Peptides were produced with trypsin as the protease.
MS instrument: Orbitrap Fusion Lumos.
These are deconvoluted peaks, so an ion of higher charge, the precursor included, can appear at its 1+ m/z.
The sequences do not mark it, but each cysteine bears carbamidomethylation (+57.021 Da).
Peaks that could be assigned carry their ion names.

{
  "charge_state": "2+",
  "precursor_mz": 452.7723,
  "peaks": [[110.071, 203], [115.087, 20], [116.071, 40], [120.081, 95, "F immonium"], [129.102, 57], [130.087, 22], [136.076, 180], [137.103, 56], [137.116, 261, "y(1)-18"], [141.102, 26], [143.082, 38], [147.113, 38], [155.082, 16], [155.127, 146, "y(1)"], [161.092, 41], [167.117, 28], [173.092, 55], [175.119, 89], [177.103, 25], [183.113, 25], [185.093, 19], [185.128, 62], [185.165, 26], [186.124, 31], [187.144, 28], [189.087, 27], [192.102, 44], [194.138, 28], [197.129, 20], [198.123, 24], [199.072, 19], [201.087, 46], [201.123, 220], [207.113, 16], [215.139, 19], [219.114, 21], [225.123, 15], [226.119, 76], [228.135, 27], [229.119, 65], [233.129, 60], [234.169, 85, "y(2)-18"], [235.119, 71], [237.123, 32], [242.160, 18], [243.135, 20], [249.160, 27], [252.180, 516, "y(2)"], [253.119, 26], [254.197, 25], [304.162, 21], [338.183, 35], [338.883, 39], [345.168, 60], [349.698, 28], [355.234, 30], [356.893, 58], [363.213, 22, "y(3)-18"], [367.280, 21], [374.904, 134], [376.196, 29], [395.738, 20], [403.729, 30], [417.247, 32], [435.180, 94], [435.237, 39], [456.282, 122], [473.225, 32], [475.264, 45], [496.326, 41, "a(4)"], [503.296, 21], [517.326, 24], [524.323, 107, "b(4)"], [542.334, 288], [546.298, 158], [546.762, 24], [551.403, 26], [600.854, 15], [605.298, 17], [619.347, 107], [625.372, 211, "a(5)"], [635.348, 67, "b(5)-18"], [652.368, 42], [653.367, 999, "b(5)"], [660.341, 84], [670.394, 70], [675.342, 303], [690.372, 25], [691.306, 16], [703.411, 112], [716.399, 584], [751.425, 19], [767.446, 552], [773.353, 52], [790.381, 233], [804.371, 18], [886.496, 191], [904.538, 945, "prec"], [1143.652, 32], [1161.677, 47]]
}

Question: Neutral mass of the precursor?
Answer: Result 903.530 Da; calc: (m/z − 1.00728) × 2.

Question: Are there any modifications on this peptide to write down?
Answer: Yes, it carries a heavy SILAC label on R1 and a heavy SILAC label on K7.

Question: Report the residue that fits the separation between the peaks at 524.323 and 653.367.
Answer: Observed 129.044, residue mass 129.043, matched to glutamate (E).

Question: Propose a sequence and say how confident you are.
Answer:
#1 R(+10.01)PFLEPK(+8.01) (prob. 95%)

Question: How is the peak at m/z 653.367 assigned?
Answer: The signal at m/z 653.367 is annotated b(5): the first 5 residues (RPFLE), charge 1+.

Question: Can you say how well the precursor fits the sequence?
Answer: With a calculated m/z of 452.7721, the error comes to +0.4 ppm.

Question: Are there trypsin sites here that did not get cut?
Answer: No missed sites.